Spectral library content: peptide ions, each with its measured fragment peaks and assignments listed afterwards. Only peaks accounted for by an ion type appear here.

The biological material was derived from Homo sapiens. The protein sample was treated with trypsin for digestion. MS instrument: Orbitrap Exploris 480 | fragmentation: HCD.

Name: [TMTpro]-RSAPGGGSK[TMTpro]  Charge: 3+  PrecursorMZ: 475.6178
231.162[209] b1++ / 305.215[490] tag ion / 451.320[535] y1+ / 531.321[783] b2-NH3+ / 591.390[260] a3+ /
602.358[1000] b3-NH3+ / 635.367[954] y4-NH3+ / 652.396[255] y4+ / 709.416[707] y5+ / 806.468[460] y6+
Chance of being right: 99%

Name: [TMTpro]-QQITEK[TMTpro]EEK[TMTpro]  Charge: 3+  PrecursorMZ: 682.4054
305.215[789] tag ion / 405.279[326] a1+ / 433.273[936] b1+ / 451.320[595] y1+ / 533.334[201] a2+ /
561.332[1000] b2+ / 580.363[337] y2+ / 646.417[147] a3+ / 674.417[645] b3+ / 686.398[152] y6++ /
691.390[136] y3-H2O+ / 709.406[360] y3+ / 775.465[277] b4+ / 904.504[254] b5+
Chance of being right: 99%

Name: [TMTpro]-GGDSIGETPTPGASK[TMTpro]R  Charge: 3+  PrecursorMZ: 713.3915
112.087[218] immonium R-NH3 / 158.093[195] y1-NH3+ / 175.119[1000] y1+ / 305.215[705] tag ion / 362.235[898] b1+ /
419.258[214] b2+ / 460.287[264] y6++ / 534.284[722] b3+ / 559.337[268] y8++ / 621.316[937] b4+ /
734.403[520] b5+ / 791.427[416] b6+ / 902.543[306] y6-NH3+ / 919.565[951] y6+ / 920.468[552] b7+ /
1021.522[221] b8+ / 1117.663[966] y8+ / 1218.716[314] y9+ / 1404.780[410] y11+
Chance of being right: 99%